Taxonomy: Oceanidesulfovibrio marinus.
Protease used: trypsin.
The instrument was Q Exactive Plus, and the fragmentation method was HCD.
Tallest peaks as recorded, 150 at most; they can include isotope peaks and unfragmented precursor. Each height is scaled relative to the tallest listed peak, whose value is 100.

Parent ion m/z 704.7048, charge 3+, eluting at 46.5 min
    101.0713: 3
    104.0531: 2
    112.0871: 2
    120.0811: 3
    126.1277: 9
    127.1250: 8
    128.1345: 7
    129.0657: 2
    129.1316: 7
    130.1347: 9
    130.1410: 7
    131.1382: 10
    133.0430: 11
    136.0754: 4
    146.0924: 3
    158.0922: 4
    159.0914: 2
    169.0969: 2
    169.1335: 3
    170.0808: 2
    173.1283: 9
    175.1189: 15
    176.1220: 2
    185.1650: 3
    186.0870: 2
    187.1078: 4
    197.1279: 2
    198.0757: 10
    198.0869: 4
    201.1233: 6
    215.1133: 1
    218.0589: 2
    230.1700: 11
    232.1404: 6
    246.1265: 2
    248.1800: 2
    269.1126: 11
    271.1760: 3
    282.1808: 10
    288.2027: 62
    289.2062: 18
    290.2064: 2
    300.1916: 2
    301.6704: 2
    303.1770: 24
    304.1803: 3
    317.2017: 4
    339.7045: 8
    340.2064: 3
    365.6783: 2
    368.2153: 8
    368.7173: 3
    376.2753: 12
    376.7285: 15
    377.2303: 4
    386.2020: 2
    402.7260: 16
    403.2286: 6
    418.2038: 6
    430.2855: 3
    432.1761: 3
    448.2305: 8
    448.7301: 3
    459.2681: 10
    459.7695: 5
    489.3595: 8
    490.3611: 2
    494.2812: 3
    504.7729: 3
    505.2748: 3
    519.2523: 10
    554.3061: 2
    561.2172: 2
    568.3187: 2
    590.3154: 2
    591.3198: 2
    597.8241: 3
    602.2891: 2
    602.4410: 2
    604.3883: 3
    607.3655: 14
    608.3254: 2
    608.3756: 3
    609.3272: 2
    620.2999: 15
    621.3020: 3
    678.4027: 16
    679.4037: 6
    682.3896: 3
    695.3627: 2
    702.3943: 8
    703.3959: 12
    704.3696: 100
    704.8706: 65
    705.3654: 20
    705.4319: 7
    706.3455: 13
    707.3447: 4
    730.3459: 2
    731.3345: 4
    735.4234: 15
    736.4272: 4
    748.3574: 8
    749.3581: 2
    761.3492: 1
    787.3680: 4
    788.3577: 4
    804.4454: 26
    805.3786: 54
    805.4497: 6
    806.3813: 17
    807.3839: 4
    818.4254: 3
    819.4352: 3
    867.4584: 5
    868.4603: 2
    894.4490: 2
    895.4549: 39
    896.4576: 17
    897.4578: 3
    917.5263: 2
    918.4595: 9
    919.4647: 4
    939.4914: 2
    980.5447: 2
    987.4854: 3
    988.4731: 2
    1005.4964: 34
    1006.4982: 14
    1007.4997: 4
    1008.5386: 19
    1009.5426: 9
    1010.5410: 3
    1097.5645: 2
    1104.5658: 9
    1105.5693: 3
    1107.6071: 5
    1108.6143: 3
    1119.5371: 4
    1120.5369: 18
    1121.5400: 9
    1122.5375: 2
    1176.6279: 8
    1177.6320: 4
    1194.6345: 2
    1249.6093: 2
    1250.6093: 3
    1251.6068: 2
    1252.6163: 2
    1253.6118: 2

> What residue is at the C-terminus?
Arginine (R)

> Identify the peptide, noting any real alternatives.
* [TMT6plex]-YTLAGC[Carbamidomethyl]LVSLGQTTDAGR, 99%

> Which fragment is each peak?
y(8)+ (805.3786), b(6)+ (895.4549), y(10)+ (1005.4964), y(3)+ (303.1770), b(7)+ (1008.5386), y(8)+ isotope (806.3813), b(6)+ isotope (896.4576), b(4)+ (678.4027), b(5)+ (735.4234), y(1)+ (175.1189), y(6)+ (620.2999), y(10)+ isotope (1006.4982), b(3)+ (607.3655), immonium C(cam) (133.0430), whole tag (230.1700), reporter ion (131.1382), y(5)+ (519.2523), int. LVS-H2O (282.1808), int. SL-CO (173.1283), y(9)+ (918.4595), b(7)+ isotope (1009.5426), y(11)+ (1104.5658), reporter ion (126.1277), reporter ion (130.1347), b(9)-H2O+ (1176.6279), reporter ion (127.1250), y(7)+ (748.3574), reporter ion (130.1410), reporter ion (129.1316), reporter ion (128.1345), int. SL (201.1233), y(4)+ (418.2038), b(4)+ isotope (679.4037), y(2)+ (232.1404), a(6)+ (867.4584), b(8)+ (1107.6071), b(5)+ isotope (736.4272), y(1)-NH3+ (158.0922), y(8)-NH3+ (788.3577), y(9)+ isotope (919.4647), y(10)+ 2nd isotope (1007.4997), y(8)-H2O+ (787.3680), y(7)-NH3+ (731.3345), int. VS (187.1078), y(8)+ 2nd isotope (807.3839), immonium Y (136.0754), b(9)-H2O+ isotope (1177.6320), y(11)+ isotope (1105.5693), b(6)+ 2nd isotope (897.4578), y(6)+ isotope (621.3020), b(2)+ (494.2812), b(8)+ isotope (1108.6143), b(7)+ 2nd isotope (1010.5410), immonium Q (101.0713), y(3)+ isotope (304.1803), y(10)-H2O+ (987.4854), y(7)-H2O++ (365.6783), y(7)-H2O+ (730.3459), b(9)+ (1194.6345), a(7)+ (980.5447), a(6)+ isotope (868.4603), y(10)-NH3+ (988.4731), int. GQ (186.0870), int. GC[Carbamidomethyl] (218.0589), y(7)+ isotope (749.3581), int. AG (129.0657), int. VS-H2O (169.0969), y(1)+ isotope (176.1220), int. SLGQ (386.2020), y(6)-H2O+ (602.2891), immonium R-NH3 (112.0871), int. LVS (300.1916), y(2)-NH3+ (215.1133)
Looks chimeric with: [TMT6plex]-SIC[Carbamidomethyl]DLWDLR (2+), giving y(2)+ (288.2027), y(3)+ (403.2286), b(2)+ (430.2855), b(3)+ (590.3154), y(5)+ (702.3943), b(5)+ (818.4254), b(7)+ (1119.5371)